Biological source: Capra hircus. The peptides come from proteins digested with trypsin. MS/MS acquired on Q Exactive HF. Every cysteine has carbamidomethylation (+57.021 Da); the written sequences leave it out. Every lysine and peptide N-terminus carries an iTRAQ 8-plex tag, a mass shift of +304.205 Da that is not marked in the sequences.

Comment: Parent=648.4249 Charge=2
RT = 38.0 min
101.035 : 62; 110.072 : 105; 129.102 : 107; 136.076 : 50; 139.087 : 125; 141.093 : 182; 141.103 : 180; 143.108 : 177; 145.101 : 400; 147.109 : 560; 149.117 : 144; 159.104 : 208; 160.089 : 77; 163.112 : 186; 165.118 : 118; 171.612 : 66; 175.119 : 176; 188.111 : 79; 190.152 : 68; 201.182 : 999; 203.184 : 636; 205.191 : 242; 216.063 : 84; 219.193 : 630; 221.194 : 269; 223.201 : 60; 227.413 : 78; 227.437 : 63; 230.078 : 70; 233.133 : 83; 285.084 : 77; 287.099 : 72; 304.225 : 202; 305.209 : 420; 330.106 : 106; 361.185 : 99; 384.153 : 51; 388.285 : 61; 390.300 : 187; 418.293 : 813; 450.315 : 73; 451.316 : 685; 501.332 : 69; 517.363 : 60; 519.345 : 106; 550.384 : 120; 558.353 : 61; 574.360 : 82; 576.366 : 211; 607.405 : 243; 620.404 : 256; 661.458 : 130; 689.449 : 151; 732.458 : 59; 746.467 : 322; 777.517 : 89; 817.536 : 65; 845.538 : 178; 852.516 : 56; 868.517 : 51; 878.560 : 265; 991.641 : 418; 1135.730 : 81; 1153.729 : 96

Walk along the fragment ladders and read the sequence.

The uncharged mass of the precursor at m/z 648.4249 (2+) is 1294.835 Da.

Here is the y series, read from the C-terminus and starting from water plus a proton (19.018):
y1 451.316: +432.298 = K(+304.21)
y2 550.384: +99.068 = V
y3 607.405: +57.021 = G
y5 777.517: +170.112 = possibly A + V, or G + L/I (order not shown)
y6 878.560: +101.043 = T
Whole peptide (MH+) minus the last y ion: 417.28 = L/I with the terminal +304.21

b series from the N-terminal end, starting value H+ (1.007):
b1 418.293: +417.286 = L/I with the terminal +304.21
b2 519.345: +101.052 = T
b3 576.366: +57.021 = G
b4 689.449: +113.083 = L/I
b5 746.467: +57.018 = G
b6 845.538: +99.071 = V
The last b ion falls 432.29 short of MH+ minus water, which corresponds to K(+304.21)

Result: ITGLGVK, 1294.843 Da (calculated). The ladders do not distinguish L from I.

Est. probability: 0.98
Matched peaks: 390.300 a1, 418.293 b1, 451.316 y1, 501.332 b2-H2O, 519.345 b2, 550.384 y2, 558.353 b3-H2O, 576.366 b3, 607.405 y3, 661.458 a4, 689.449 b4, 746.467 b5, 777.517 y5, 845.538 b6, 878.560 y6